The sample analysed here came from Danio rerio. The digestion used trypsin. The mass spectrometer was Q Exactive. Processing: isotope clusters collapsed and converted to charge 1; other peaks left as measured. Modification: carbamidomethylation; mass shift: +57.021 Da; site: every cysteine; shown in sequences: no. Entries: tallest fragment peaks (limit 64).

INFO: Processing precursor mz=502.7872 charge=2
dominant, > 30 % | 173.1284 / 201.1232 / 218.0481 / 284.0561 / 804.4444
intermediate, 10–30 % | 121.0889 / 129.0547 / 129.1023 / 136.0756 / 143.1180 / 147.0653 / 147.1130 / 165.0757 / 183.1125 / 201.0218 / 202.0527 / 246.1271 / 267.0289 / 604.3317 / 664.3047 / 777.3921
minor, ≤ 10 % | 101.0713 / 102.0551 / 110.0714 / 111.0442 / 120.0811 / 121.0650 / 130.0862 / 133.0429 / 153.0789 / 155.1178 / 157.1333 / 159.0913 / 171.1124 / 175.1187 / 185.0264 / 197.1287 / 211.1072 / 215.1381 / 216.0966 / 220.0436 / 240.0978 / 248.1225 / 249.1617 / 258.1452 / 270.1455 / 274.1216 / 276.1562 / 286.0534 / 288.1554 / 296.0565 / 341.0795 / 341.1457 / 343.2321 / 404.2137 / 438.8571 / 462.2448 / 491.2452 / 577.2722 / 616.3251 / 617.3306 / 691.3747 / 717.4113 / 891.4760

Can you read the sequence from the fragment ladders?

For precursor m/z 502.7872 and charge 2+: neutral mass 1003.560 Da.

y series, read from the C-terminus, starting from water plus a proton (19.018):
y1 147.1130: +128.0952 = K
y2 276.1562: +129.0432 = E
y3 404.2137: +128.0575 = Q
y4 491.2452: +87.0315 = S
y5 604.3317: +113.0865 = L/I
y6 717.4113: +113.0796 = L/I
y7 804.4444: +87.0331 = S
Interval from the last y ion to the full peptide (MH+): 200.12 = a gap that may be L/I + S, or T + V (this step gives no order)

b ladder as read from the N-terminus, with a proton (1.007) as the base:
b2 201.1232: +200.1159 = a gap that may be L/I + S, or T + V (this step gives no order)
b3 288.1554: +87.0322 = S

Partial sequence: [gap 200.1159]SLLSQEK. I and L are not distinguished.

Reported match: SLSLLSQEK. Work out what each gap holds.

SL weighs 200.116, for the gap of 200.1159.
Whole peptide: calculated 1003.555 Da, measured 1003.560.

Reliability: very strong, 99%
Fragment assignments: 147.1130 [y1 +K]; 276.1562 [y2 +E]; 404.2137 [y3 +Q]; 491.2452 [y4 +S]; 246.1271 [y4^2]; 604.3317 [y5 +L]; 717.4113 [y6 +L]; 804.4444 [y7 +S]; 201.1232 [b2 +SL]; 288.1554 [b3 +S]; 129.1023 [y1-H2O]; 130.0862 [y1-NH3]; 258.1452 [y2-H2O]; 183.1125 [b2-H2O]; 270.1455 [b3-H2O]; 173.1284 [a2]; 101.0713 [immonium Q]; 102.0551 [immonium E]